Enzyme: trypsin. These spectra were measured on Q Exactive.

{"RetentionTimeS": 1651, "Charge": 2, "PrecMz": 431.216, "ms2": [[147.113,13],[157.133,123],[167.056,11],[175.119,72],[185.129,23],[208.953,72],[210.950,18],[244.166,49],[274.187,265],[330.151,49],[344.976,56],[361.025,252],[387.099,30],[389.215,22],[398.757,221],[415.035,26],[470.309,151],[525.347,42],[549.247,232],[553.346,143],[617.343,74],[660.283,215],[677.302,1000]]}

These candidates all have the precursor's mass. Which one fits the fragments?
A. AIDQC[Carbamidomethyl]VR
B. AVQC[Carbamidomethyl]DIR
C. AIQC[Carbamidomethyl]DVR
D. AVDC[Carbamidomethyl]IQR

Answer: C, AIQC[Carbamidomethyl]DVR. For the b and y ions, the match counts are 4 for A, 1 for B, 6 for C and 1 for D.

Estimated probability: 99%
Identified fragments: {"y5": 677.302, "y2": 274.187, "y4": 549.247, "y5-NH3": 660.283, "a2": 157.133, "y1": 175.119, "y5-H2O(2+)": 330.151, "b2": 185.129, "y3": 389.215}